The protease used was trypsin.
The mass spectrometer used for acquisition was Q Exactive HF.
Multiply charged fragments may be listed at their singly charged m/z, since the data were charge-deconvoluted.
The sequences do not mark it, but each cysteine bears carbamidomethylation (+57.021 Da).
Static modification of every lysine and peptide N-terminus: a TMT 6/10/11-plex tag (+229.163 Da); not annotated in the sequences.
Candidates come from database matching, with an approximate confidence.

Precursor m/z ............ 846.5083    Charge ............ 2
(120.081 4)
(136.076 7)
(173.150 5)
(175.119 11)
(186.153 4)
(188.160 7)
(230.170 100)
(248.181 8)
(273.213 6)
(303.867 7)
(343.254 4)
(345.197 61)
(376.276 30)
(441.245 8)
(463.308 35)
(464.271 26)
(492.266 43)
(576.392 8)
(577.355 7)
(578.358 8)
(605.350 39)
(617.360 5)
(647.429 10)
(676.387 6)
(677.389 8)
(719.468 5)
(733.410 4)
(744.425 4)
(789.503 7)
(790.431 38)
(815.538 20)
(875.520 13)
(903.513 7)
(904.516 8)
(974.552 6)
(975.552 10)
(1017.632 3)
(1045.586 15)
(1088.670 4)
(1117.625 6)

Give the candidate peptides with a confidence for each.
1) DFLAGGIAAAISK 0.99

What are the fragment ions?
{"imm F": 120.081, "whole tag": 230.170, "b1": 345.197, "y1": 376.276, "y2": 463.308, "a2": 464.271, "b2": 492.266, "y3": 576.392, "a3": 577.355, "b3": 605.350, "y4": 647.429, "b4": 676.387, "b5": 733.410, "y6": 789.503, "b6": 790.431, "a7": 875.520, "b7": 903.513, "b8": 974.552, "b9": 1045.586}